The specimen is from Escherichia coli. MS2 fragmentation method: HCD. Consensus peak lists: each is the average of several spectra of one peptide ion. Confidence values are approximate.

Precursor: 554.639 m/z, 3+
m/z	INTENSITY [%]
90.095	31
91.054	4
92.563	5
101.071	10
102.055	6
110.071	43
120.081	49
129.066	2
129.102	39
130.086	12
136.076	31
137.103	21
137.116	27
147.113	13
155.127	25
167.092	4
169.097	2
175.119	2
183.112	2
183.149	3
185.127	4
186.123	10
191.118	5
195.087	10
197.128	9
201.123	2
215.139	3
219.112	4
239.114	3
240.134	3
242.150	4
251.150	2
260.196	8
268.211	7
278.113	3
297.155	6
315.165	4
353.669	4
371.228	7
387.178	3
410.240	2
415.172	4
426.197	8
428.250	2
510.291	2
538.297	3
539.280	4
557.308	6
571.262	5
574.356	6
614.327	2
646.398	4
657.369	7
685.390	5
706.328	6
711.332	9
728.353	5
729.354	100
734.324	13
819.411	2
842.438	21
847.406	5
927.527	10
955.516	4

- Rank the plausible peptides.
  FATHGGYLLQGKELK
Posterior probability: 99%

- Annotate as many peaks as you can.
  120.081 is immonium F, 110.071 is immonium H, 129.102 is y1-H2O, 136.076 is immonium Y, 734.324 is b7, 147.113 is y1, 130.086 is y1-NH3, 101.071 is immonium Q, 260.196 is y2, 371.228 is y3-H2O, 102.055 is immonium E, 297.155 is GKE-H2O internal, 574.356 is y5, 706.328 is a7, 191.118 is a2, 847.406 is b8, 571.262 is b6, 685.390 is y6-NH3, 415.172 is HGGY internal, 315.165 is GKE internal, 219.112 is b2, 278.113 is GGY internal, 819.411 is a8, 428.250 is GKEL internal

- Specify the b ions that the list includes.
  b2, b6, b7 and b8.

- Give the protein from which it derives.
  Bifunctional aldehyde-alcohol dehydrogenase AdhE (adhE, P0A9Q7), residues 266 to 280.

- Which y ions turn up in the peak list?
  y1, y2 and y5.

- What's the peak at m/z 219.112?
  The peak at m/z 219.112 belongs to b2, i.e. the first 2 residues (FA), charge 1+.